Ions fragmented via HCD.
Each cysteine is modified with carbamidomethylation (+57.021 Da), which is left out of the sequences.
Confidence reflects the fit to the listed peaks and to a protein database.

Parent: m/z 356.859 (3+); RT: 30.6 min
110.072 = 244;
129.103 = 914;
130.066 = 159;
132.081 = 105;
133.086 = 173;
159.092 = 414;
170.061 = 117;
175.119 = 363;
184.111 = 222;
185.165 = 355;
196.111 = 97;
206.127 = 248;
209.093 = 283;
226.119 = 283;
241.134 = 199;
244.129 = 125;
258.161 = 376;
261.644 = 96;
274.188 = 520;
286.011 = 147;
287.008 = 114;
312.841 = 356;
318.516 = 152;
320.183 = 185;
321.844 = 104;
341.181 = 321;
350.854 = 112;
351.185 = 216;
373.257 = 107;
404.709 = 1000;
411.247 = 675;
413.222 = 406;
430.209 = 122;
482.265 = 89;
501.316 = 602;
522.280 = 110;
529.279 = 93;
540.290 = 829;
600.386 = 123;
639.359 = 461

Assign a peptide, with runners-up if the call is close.
DKWVEHVR
P(correct): 99%

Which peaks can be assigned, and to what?
404.709 is y6-NH3++ | 540.290 is y4+ | 411.247 is y3+ | 274.188 is y2+ | 639.359 is y5+ | 159.092 is immonium W | 413.222 is y6++ | 175.119 is y1+ | 226.119 is b2-H2O+ | 206.127 is y3++ | 110.072 is immonium H | 351.185 is p-NH3+++ | 320.183 is y5++ | 318.516 is y7+++ | 244.129 is b2+ | 430.209 is b3+ | 350.854 is p-H2O+++ | 522.280 is y4-H2O+ | 261.644 is y4-H2O++ | 529.279 is b4+